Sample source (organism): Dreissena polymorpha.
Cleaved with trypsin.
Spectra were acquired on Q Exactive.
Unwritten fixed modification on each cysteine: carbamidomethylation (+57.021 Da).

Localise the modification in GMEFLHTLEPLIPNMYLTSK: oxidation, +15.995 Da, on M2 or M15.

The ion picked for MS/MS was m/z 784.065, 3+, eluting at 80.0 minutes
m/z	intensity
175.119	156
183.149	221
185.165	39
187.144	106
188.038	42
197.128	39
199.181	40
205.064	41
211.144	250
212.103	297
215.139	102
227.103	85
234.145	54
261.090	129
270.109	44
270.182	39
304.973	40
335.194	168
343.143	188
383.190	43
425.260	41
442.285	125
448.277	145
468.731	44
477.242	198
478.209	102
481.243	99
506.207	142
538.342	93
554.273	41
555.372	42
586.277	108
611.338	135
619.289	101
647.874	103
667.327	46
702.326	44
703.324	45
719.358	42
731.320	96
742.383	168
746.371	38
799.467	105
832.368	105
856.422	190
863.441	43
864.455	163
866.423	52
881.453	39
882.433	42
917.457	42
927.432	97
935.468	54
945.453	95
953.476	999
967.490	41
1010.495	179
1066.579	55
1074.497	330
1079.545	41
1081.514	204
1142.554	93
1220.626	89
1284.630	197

On the basis of y(8)++ at 477.242, y(8) at 953.476 and b(9) at 1074.497, the site that fits is M2, not M15. Site = M2; peptide = GM(ox)EFLHTLEPLIPNMYLTSK.

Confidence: 99%
Annotation:
m/z 953.476: y(8)
m/z 1074.497: b(9)
m/z 212.103: internal PN
m/z 211.144: internal PL
m/z 183.149: internal PL-CO
m/z 477.242: y(8)++
m/z 1284.630: b(11)
m/z 856.422: y(7)
m/z 343.143: internal PNM
m/z 1010.495: b(9)-CH4SO
m/z 742.383: y(6)
m/z 335.194: y(3)
m/z 448.277: y(4)
m/z 506.207: internal PNMY
m/z 611.338: y(5)
m/z 586.277: b(10)++
m/z 187.144: internal TL-CO
m/z 832.368: b(7)
m/z 215.139: internal TL
m/z 619.289: internal PNMYL
m/z 481.243: internal HTLE
m/z 927.432: b(8)-H2O
m/z 731.320: b(6)
m/z 945.453: b(8)
m/z 1220.626: b(11)-CH4SO
m/z 227.103: internal EP
m/z 234.145: y(2)
m/z 935.468: y(8)-H2O
m/z 703.324: a(6)
m/z 270.109: b(3)-CH4SO
m/z 468.731: y(8)-NH3++
m/z 917.457: a(8)
m/z 205.064: b(2)
m/z 881.453: b(8)-CH4SO
m/z 197.128: internal TL-H2O